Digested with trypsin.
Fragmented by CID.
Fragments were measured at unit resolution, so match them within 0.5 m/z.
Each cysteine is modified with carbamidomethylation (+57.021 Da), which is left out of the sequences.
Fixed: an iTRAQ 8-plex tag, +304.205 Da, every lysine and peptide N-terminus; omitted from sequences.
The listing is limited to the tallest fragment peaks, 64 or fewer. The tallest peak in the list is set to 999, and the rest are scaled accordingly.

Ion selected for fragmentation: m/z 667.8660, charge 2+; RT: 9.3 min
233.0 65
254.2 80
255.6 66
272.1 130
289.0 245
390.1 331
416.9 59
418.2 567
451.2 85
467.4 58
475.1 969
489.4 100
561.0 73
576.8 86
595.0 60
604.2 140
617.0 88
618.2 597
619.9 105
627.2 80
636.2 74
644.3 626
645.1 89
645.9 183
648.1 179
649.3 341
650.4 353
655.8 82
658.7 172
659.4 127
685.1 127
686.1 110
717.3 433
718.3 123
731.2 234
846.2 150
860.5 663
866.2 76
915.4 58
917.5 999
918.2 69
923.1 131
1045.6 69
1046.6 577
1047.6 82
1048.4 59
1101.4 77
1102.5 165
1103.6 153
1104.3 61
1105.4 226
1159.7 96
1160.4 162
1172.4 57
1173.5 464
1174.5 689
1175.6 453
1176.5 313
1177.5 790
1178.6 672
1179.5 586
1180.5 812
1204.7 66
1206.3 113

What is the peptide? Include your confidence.
1) IAELEGENR	0.99

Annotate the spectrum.
- y2-NH3, 272.1
- y2, 289.0
- a1, 390.1
- y3 or b1, 418.2
- y4, 475.1
- b2, 489.4
- y5, 604.2
- b3, 618.2
- p-H2O++, 658.7
- y6, 717.3
- y6 isotope, 718.3
- b4, 731.2
- y7, 846.2
- b5, 860.5
- y8 or b6, 917.5
- b7, 1046.6
- b7 isotope, 1047.6
- b8, 1160.4

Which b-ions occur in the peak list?
b2, b3, b4, b5, b7 and b8.

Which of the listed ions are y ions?
y2, y4, y5, y6 and y7.

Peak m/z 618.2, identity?
At m/z 618.2: b3, corresponding to the first 3 residues (IAE), charge 1+.

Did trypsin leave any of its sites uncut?
None present.